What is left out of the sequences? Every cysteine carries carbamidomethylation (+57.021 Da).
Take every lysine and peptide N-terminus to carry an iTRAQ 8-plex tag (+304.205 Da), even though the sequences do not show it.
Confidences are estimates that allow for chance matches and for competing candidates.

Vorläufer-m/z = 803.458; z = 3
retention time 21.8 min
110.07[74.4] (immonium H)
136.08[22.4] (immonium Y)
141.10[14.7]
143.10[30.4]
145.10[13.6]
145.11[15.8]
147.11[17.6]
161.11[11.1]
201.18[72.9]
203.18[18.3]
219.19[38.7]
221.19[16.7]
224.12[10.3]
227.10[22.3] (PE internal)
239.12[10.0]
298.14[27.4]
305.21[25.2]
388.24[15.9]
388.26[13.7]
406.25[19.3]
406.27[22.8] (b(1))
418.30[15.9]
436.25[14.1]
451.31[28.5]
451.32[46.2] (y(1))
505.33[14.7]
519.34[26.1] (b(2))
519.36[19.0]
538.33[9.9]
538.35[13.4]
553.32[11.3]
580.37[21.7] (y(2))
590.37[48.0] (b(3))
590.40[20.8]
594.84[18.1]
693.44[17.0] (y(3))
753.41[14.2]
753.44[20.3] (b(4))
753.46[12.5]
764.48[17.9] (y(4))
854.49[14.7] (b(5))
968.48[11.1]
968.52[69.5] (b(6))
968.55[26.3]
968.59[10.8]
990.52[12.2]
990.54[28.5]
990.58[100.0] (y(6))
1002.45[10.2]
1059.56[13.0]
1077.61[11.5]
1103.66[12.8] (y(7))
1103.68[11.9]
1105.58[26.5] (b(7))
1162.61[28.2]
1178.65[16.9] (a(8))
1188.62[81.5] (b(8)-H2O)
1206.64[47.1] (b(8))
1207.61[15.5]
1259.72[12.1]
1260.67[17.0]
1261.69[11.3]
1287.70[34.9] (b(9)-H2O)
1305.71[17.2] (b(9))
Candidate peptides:
1. TIAYTNHTVLPEALEK | near certain, 99%
Chemical formula: C95[13C]14H178N26[15N]2O32
Matched intensity: 49%
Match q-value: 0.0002
Stretches of unproven order: P11-E12

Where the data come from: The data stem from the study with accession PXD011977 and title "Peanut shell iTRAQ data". The specimen is from Arachis hypogaea. Sample conditions: run type: fraction series; material: shell; extract: high-pH reversed-phase peptide fraction; itraq channels: mixed treatment conditions. Proteins were cut into peptides with trypsin. The mass spectrometer was TripleTOF 5600.